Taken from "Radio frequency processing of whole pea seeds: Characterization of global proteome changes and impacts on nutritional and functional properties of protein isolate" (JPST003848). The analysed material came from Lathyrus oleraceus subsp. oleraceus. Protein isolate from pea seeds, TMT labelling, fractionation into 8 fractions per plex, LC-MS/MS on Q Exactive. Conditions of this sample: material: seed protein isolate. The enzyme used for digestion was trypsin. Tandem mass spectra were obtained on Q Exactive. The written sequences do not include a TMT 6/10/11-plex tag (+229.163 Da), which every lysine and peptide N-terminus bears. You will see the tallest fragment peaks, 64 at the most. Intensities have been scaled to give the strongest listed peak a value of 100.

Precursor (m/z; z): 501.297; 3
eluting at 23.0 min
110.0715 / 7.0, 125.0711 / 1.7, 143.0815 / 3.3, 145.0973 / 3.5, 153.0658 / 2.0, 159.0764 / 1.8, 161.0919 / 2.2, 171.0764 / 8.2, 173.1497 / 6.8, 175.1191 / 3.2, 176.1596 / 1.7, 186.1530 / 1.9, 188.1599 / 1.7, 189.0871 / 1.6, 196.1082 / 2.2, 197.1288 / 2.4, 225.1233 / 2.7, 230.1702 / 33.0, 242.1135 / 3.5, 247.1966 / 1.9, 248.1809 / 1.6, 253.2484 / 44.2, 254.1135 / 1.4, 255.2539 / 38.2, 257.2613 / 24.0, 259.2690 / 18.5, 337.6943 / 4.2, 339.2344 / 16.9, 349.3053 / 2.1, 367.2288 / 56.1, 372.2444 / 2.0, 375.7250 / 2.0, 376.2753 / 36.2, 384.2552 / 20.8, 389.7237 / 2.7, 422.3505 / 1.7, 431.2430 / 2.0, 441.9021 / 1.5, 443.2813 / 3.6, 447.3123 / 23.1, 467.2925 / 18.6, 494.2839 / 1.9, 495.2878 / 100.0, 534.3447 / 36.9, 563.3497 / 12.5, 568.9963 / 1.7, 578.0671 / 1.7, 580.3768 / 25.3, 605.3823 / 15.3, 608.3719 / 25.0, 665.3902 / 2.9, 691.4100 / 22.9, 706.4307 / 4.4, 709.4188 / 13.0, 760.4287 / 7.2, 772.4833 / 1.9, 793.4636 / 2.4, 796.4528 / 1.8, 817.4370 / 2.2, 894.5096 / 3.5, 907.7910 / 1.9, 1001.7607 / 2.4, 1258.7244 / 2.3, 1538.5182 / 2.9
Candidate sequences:
1) HQLTSTASAK (very strong, 99%)
PTMs: only the fixed ones
Calculated monoisotopic mass: 1500.8666 Da
Bond coverage: 9 of 9
Protein match: RRM domain-containing protein (KIW84_043583, A0A9D4XFN8)
Location: 156-165
Protein's organism: Pisum sativum
Observed mass: 1500.869 Da
Residues the ladder does not order: none
Assigned peaks: y1 (376.2753) | y2 (447.3123) | y3 (534.3447) | y4 (605.3823) | y5 (706.4307) | y6 (793.4636) | y7 (894.5096) | b1 (367.2288) | b2 (495.2878) | b3 (608.3719) | b4 (709.4188) | b5 (796.4528) | b4-18 (691.4100) | b5-18^2 (389.7237) | a1 (339.2344) | a2 (467.2925) | a3 (580.3768) | int(AS) (159.0764) | int(TS-28) (161.0919) | int(TS-18) (171.0764) | int(TS) (189.0871) | immonium H (110.0715) | tag ion (230.1702)